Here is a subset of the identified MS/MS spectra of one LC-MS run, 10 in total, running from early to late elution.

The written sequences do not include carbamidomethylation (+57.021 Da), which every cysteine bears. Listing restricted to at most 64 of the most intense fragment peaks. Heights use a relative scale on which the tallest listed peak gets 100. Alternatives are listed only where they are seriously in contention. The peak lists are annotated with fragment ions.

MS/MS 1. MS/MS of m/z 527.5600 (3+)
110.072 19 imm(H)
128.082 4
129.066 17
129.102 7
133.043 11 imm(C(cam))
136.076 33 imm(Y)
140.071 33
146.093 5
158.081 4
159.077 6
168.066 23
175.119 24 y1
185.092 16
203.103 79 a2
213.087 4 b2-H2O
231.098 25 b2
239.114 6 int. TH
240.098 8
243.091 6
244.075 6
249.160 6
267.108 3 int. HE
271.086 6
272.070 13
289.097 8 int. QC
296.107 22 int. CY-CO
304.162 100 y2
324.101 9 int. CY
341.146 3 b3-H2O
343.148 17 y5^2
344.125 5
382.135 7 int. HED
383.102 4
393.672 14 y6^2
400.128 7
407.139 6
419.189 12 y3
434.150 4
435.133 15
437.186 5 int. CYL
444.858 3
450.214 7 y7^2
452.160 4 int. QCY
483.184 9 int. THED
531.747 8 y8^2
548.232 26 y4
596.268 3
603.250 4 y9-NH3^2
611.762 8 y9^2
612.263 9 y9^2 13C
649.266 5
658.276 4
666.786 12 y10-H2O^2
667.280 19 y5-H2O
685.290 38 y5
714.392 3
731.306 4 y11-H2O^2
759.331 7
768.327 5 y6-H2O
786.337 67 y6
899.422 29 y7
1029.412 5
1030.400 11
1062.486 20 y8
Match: TEQCYLTHEDER
How sure: confident, 99%
Organism: Dicentrarchus labrax

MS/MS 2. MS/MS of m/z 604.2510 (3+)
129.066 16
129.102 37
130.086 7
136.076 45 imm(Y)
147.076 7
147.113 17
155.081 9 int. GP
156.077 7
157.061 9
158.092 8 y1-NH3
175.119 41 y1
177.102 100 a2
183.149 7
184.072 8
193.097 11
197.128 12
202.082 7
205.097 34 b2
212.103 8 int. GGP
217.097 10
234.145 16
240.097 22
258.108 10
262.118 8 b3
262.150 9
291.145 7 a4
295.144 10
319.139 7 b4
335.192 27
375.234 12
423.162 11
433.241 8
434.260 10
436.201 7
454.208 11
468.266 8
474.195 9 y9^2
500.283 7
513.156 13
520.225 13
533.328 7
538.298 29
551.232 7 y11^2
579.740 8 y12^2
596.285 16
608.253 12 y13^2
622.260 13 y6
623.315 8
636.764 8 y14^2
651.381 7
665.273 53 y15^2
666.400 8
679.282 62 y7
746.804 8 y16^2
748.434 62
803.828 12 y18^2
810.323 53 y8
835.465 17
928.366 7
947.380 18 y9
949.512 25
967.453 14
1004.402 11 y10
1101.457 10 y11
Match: GFGGYGGGGPGHMGGGMSDR
How sure: confident, 99%
Organism: Dicentrarchus labrax

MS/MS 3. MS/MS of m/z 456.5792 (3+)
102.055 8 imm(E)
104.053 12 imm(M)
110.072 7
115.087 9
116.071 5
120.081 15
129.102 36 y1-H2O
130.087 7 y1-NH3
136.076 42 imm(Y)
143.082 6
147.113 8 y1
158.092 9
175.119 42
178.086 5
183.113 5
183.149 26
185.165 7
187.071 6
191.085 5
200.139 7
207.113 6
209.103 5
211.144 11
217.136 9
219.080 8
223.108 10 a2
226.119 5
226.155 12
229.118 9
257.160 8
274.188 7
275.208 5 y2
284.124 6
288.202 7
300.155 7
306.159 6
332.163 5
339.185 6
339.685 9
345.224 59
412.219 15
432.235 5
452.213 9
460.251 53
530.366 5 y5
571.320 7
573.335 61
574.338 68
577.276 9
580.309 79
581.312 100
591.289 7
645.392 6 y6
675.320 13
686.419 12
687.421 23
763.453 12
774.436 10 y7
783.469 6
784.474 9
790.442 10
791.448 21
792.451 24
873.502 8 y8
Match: YSMLVEDGVVKK
How sure: probable, 90%

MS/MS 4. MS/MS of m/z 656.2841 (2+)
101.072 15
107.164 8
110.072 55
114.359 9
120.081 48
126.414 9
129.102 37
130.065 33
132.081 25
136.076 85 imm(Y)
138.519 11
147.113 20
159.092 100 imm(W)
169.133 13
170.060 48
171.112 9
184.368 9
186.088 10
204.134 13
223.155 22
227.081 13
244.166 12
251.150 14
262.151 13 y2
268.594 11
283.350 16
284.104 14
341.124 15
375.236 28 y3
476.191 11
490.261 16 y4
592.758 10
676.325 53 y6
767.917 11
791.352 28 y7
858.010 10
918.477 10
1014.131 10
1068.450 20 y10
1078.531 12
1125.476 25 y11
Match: WGGGYDGEDLSR
How sure: confident, 99%

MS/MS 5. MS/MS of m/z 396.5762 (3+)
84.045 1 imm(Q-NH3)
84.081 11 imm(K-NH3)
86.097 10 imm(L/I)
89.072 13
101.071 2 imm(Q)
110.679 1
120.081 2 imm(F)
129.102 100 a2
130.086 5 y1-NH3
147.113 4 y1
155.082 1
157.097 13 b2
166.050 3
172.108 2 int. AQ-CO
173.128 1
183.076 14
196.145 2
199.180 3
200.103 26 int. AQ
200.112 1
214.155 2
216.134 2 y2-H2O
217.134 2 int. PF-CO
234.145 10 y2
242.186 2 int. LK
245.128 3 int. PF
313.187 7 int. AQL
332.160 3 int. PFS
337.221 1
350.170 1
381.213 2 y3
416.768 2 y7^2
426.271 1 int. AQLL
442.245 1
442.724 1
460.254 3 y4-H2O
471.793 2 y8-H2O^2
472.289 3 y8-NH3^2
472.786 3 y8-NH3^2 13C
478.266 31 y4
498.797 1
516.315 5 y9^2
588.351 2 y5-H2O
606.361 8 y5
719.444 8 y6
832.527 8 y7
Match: GVAQLLKPFSK
How sure: confident, 99%
Organism: Dicentrarchus labrax

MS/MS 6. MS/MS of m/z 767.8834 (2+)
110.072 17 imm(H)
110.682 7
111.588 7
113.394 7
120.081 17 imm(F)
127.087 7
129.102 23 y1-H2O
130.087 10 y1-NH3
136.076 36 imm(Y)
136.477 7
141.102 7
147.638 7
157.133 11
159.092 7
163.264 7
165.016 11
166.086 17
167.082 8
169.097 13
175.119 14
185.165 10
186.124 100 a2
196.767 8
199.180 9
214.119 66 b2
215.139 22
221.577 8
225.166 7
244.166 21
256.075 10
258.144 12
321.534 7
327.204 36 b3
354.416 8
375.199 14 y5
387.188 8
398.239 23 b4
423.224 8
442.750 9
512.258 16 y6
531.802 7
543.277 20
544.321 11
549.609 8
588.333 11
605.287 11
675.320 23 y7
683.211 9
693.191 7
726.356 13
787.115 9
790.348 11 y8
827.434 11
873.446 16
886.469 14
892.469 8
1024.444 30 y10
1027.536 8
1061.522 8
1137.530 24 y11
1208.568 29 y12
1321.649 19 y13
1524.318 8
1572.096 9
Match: NVIALSFDYHGGGGK
How sure: confident, 99%
Organism: Dicentrarchus labrax

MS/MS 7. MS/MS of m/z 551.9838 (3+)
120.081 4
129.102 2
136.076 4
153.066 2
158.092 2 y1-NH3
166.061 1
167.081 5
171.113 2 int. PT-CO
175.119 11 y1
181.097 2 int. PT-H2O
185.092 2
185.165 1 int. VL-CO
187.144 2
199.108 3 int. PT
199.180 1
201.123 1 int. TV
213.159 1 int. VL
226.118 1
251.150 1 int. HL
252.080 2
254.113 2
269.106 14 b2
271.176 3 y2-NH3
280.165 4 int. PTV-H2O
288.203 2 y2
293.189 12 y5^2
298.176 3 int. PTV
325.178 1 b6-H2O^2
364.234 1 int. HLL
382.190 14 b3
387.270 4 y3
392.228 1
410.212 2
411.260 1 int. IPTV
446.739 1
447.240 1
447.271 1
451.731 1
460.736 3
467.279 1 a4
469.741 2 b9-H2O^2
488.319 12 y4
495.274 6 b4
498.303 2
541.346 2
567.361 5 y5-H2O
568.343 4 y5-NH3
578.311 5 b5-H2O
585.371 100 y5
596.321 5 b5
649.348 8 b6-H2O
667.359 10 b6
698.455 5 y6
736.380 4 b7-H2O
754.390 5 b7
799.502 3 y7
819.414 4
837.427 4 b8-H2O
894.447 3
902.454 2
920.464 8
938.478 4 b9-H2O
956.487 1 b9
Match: MHLLTASTTIPTVLR
How sure: confident, 99%

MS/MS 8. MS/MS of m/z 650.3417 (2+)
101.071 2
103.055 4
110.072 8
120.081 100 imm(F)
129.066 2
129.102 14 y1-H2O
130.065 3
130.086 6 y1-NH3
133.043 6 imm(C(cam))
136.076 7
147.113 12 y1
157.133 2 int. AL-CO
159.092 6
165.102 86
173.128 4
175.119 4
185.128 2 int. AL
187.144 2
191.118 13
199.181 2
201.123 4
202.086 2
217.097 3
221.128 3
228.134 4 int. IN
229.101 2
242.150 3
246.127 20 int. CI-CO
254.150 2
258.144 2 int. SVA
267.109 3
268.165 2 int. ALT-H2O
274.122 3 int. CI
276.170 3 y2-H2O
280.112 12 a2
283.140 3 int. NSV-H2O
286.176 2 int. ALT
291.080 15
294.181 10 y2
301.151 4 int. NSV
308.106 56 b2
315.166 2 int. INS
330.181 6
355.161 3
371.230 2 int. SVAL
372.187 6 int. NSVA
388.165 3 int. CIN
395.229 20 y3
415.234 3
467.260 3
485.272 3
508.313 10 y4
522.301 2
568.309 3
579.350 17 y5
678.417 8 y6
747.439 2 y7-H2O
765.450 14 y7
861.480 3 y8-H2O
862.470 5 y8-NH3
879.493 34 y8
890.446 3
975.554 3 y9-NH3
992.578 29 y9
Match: FCINSVALTFK
How sure: confident, 99%

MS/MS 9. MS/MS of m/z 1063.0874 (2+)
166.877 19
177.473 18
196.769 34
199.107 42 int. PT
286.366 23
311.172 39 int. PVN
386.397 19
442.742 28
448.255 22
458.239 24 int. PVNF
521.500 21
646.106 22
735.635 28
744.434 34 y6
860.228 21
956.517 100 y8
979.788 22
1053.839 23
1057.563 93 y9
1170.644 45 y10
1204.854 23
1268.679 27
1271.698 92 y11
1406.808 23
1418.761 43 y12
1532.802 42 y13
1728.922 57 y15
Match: VVPTPVNFTITPDTLQNIR
How sure: probable, 90%
Organism: Dicentrarchus labrax

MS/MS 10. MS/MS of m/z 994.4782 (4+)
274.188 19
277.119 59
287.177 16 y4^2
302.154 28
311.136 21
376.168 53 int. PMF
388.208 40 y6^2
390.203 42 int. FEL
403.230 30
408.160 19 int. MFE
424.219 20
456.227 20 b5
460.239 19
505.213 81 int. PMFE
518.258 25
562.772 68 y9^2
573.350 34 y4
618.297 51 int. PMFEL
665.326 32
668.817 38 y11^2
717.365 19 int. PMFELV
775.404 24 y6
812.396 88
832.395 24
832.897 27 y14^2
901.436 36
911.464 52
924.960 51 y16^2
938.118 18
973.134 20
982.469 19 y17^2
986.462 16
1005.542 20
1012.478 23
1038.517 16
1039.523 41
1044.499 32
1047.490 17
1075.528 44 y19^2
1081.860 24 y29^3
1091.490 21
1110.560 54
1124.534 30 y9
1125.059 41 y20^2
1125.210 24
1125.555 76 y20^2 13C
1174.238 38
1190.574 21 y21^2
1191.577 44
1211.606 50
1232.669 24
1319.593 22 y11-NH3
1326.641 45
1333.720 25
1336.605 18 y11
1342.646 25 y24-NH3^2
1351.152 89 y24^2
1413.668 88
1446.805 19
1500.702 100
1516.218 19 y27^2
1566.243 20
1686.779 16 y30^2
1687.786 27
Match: GGLPMFELVDSQPSHMVSVDALNLTPDFSDSDRLER
How sure: probable, 90%

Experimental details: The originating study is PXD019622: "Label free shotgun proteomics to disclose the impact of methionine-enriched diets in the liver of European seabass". The sample was obtained from Dicentrarchus labrax. The sample: material: liver; time: 85 days of feeding. The proteins underwent trypsin digestion. The instrument was Q Exactive.